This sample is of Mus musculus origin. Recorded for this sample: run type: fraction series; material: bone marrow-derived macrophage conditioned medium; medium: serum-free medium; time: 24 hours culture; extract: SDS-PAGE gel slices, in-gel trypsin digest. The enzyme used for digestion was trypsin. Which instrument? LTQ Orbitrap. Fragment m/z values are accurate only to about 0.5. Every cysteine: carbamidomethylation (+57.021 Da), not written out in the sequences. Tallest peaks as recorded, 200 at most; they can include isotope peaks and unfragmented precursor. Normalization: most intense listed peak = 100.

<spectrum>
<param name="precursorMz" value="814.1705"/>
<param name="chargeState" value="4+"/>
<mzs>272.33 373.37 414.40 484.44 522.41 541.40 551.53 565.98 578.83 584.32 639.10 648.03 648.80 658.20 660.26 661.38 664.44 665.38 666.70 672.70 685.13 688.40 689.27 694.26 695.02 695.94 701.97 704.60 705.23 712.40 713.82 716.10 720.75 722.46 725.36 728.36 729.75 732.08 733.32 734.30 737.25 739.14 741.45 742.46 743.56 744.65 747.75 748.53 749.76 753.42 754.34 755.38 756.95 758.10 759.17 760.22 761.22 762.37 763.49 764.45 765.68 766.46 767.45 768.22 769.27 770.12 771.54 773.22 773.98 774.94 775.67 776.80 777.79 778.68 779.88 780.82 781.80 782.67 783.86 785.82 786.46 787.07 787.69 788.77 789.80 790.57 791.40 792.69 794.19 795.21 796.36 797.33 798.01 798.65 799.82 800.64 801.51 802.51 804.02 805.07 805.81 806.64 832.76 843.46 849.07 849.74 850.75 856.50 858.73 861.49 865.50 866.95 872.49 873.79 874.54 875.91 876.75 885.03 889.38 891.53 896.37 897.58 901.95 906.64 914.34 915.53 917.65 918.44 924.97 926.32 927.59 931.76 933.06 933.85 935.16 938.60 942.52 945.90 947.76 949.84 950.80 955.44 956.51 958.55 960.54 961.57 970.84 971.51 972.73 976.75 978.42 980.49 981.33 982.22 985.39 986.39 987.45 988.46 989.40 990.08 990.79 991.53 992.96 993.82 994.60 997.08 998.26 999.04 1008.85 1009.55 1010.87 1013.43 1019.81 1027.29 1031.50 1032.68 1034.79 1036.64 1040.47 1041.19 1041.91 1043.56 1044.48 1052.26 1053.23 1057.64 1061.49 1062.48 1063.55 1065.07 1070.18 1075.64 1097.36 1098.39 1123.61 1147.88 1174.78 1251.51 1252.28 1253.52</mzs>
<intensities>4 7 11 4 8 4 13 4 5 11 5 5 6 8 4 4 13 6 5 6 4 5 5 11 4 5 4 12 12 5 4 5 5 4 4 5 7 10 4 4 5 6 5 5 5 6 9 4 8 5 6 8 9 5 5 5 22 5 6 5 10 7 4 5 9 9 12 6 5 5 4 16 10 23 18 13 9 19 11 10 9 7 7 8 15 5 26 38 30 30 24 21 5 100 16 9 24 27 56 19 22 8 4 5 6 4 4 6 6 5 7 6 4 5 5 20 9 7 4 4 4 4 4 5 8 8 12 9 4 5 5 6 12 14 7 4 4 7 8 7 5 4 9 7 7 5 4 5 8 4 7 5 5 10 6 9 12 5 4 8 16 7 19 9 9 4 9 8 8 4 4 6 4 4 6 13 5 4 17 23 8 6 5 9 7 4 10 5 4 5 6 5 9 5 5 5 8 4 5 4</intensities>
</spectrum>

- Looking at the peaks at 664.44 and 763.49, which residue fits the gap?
  Observed 99.05, residue mass 99.07, matched to valine (V).

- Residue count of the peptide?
  Residue count: 30.

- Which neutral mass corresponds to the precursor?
  Evaluating 4 × (m/z − 1.00728) gives 3252.653 Da.

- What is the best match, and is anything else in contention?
  - M(ox)IQDGKGDVTITNDGATILKQM(ox)QVLHPAAR: 99%

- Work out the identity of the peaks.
  y_4 414.40 | y_6 664.44 | y_6+i 665.38 | b_6 689.27 | y_12^2 704.60 | y_7 763.49 | y_22-H2O^3 792.69 | y_22^3 798.65 | y_8 891.53 | y_17^2 933.06 | b_9 960.54 | b_9+i 961.57 | y_18^2 990.08 | y_19^2 1040.47 | b_10 1061.49 | b_10+i 1062.48 | y_20^2 1097.36

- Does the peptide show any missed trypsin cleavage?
  2 left uncut: after K6 and K20.